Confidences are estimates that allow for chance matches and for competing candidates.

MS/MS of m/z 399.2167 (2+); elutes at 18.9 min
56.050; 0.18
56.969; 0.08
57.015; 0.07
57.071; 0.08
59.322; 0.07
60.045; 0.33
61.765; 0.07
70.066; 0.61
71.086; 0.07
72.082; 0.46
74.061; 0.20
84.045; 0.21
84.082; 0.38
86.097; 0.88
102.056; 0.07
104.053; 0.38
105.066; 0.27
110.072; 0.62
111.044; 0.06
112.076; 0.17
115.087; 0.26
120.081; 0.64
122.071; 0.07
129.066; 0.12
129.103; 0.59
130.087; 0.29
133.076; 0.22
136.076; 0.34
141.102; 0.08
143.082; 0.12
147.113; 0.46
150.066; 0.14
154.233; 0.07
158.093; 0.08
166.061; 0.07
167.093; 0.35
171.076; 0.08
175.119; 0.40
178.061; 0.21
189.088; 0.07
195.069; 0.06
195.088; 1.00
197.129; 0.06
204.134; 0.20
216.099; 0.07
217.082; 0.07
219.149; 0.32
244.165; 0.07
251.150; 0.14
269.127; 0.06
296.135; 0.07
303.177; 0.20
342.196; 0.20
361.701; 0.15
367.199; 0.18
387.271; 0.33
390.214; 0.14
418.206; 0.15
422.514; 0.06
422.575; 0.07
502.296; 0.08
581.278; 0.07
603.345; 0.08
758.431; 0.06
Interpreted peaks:
175.119	y(1) +R
387.271	y(3) +LV
502.296	y(4) +D
603.345	y(5) +T
195.088	b(2) +GH
296.135	b(3) +T
158.093	y(1)-NH3
361.701	y(6)-H2O^2
167.093	a(2)
390.214	parent-H2O^2
72.082	imm(V)
74.061	imm(T)
86.097	imm(L/I)
110.072	imm(H)
Best candidate: GHTDLVR
Conf.: 0.75
Alternative assignments: GHTDIVR (0.10); other (0.15)
The sequence fits with Ile and with Leu.
Neutral mass: 796.419 Da

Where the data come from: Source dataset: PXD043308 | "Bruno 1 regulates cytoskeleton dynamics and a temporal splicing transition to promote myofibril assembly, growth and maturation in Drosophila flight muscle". Taxonomy: Drosophila melanogaster. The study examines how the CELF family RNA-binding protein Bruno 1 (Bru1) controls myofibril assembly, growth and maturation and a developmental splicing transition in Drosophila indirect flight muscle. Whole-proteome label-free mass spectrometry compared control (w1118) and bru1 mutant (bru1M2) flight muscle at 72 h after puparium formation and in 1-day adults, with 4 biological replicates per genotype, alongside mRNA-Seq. Conditions of this sample: material: flight muscle. The peptides result from digestion with trypsin. Setup: Q Exactive HF, HCD.